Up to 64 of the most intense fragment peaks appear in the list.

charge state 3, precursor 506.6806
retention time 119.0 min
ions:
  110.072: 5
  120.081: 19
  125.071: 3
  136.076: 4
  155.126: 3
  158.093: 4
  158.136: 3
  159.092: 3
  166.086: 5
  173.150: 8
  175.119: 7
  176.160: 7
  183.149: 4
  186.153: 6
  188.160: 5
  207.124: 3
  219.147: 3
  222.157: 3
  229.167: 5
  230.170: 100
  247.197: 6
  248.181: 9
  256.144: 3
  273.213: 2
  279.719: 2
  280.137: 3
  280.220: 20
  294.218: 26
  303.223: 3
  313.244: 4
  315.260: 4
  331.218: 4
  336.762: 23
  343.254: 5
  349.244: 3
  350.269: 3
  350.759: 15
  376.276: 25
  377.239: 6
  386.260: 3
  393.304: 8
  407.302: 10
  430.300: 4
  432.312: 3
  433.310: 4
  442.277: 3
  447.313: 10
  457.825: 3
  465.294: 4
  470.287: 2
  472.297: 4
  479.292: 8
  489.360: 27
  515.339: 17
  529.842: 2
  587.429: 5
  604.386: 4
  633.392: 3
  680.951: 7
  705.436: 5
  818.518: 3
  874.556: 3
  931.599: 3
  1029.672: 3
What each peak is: whole tag 230.170, b(1)(2+) 294.218, b(2)(2+) 350.759, y(1) 376.276, b(3)(2+) 407.302, b(4)(2+) 457.825, y(2) 489.360, b(5)(2+) 515.339, b(1) 587.429, y(3) 604.386, y(4) 705.436, y(5) 818.518, y(6) 931.599, b(5) 1029.672
Call: [+229.1629]-K[+229.1629]ILTDLK[+229.1629]
Confidence: 0.99
Other candidates: n/a
Modified residues: a TMT 6/10/11-plex tag on the N-terminus, a TMT 6/10/11-plex tag on K1 and a TMT 6/10/11-plex tag on K7
Chemical formula: C62[13C]12H131N12[15N]3O17
Precursor error: +2.5 ppm
Explained intensity: 48%
From protein: ATP synthase subunit alpha, chloroplastic (atpA, Q4G397)
Location: 492-498
Observed mass: 1517.020 Da
Order taken from the database: none

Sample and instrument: Source organism: Emiliania huxleyi. The protease used was trypsin. Tandem mass spectra were obtained on Q Exactive HF by means of HCD fragmentation.